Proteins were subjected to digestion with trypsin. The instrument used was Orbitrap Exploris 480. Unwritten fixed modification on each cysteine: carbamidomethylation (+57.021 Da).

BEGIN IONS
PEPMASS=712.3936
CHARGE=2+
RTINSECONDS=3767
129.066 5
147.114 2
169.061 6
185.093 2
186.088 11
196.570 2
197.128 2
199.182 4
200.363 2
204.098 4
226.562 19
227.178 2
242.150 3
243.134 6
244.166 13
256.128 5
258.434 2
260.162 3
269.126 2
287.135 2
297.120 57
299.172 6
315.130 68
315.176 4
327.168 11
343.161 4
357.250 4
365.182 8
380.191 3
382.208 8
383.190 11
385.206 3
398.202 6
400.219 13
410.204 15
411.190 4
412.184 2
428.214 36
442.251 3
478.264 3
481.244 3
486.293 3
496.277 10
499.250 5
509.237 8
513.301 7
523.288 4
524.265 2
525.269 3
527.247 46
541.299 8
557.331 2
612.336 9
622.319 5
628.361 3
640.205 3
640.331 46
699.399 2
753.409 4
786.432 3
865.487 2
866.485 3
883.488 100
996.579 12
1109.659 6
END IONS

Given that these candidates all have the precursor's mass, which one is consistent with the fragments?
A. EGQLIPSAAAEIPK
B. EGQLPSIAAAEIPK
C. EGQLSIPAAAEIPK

A = EGQLIPSAAAEIPK. Counting the matched b and y ions gives 15 for A, 12 for B and 11 for C.

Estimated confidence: 99%
What each peak is:
m/z 147.114: y1
m/z 169.061: b2-H2O
m/z 185.093: int. PS
m/z 186.088: int. GQ
m/z 242.150: int. QL
m/z 243.134: int. EI
m/z 244.166: y2
m/z 256.128: int. PSA
m/z 287.135: a3
m/z 297.120: b3-H2O
m/z 299.172: int. GQL
m/z 315.130: b3
m/z 327.168: int. PSAA
m/z 343.161: int. AAAE
m/z 357.250: y3
m/z 385.206: y8-NH3++
m/z 398.202: int. PSAAA
m/z 400.219: a4
m/z 410.204: b4-H2O
m/z 411.190: b4-NH3
m/z 428.214: b4
m/z 442.251: y9++
m/z 486.293: y4
m/z 513.301: a5
m/z 523.288: b5-H2O
m/z 524.265: b5-NH3
m/z 527.247: int. PSAAAE
m/z 541.299: b5
m/z 557.331: y5
m/z 628.361: y6
m/z 699.399: y7
m/z 786.432: y8
m/z 865.487: y9-H2O
m/z 883.488: y9
m/z 996.579: y10
m/z 1109.659: y11